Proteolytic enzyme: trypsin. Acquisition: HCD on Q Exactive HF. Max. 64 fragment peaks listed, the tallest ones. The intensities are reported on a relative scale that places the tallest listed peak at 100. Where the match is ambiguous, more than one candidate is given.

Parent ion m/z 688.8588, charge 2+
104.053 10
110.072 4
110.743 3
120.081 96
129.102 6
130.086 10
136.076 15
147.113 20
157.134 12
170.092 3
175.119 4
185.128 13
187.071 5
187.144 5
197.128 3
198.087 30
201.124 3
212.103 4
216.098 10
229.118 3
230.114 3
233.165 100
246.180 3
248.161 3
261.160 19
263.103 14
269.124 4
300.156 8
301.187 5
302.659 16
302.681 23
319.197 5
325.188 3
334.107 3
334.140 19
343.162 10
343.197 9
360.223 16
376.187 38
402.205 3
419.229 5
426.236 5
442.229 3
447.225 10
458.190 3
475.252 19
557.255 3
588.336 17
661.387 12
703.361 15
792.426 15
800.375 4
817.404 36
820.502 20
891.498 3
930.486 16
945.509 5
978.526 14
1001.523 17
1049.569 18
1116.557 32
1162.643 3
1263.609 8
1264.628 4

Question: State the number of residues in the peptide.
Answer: 12 residues in total.

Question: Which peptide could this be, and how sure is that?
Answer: IFDALNDIDNVK
Probability: 99%
Could also be: none close

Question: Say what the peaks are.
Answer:
- a2, 233.165
- F immonium, 120.081
- b3, 376.187
- y7, 817.404
- y10, 1116.557
- y1, 147.113
- b2, 261.160
- internal-FDA, 334.140
- y4, 475.252
- y5, 588.336
- y9, 1001.523
- y3, 360.223
- y8, 930.486
- y6, 703.361
- internal-FD, 263.103
- internal-AL, 185.128
- internal-AL-CO, 157.134
- b4, 447.225
- y1-NH3, 130.086
- internal-LND, 343.162
- y3-NH3, 343.197
- y11, 1263.609
- internal-DAL, 300.156
- y1-H2O, 129.102
- a4, 419.229
- internal-DA, 187.071
- y7-NH3, 800.375
- internal-NDID, 458.190
- internal-IDNV, 442.229
- y2, 246.180
- internal-DI-CO, 201.124
- internal-DI, 229.118
Probably co-isolated: GASLASVMGATLATK, charge 2, m/z 689.38; its peaks: b3 216.098, y2 248.161, y3 319.197, y7 661.387, y8 792.426, y9 891.498, y10 978.526, y11 1049.569, y12 1162.643